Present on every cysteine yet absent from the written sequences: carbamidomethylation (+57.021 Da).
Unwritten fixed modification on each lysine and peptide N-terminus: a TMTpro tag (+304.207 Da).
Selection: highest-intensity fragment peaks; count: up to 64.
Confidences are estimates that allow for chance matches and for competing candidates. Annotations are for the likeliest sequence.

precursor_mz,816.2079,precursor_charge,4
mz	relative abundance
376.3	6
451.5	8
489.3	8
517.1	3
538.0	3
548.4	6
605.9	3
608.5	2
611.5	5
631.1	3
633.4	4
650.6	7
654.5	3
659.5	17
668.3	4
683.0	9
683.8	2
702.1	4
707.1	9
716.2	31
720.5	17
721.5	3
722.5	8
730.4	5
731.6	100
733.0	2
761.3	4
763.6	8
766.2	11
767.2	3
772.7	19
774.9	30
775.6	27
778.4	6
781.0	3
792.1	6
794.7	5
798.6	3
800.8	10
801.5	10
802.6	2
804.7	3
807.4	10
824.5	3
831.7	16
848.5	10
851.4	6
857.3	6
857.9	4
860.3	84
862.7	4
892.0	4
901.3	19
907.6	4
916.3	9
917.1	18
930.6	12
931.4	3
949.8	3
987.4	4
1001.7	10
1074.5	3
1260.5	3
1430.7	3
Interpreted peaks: y11++ (731.6), y14++ (860.3), b13++ (716.2), y12++ (774.9), b17++ (901.3), b14++ (772.7), y3-H2O or b12++ (659.5), b5 (720.5), y13++ (831.7), b7 (930.6), b16-H2O++ or y23+++ (848.5), y17++ (1001.7), b15++ (800.8), y15++ (916.3), y10++ (683.0), b2 (489.3), y7++ (548.4), b1 (376.3), b17-H2O++ (892.0), b4 (633.4), y15-H2O++ (907.6), b11 (1260.5), y9++ (654.5), b7 isotope (931.4), b5 isotope (721.5), b13 (1430.7)
First choice: AIGSSPLGSGEGLLGLSPGPN(deam)GHSHLLK [0.90]
Modified residues: deamidation on N21
Chemical formula: C132[13C]14H239N35[15N]4O44
Calculated mass: 3260.8014 Da
Protein match: Ribonucleoprotein PTB-binding 1 (RAVER1, Q8IY67)
Residues: 508-535
Residues whose order the peaks leave open: G3-S4, P6-L7, G8-E11, G12-L13, P20-N21, G22-K28

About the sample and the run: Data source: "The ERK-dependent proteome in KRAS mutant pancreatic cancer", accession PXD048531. Taxon: Homo sapiens. Digestion protease: trypsin. Run on Orbitrap Fusion Lumos, fragmented with CID. Fragments were measured at unit resolution, so match them within 0.5 m/z.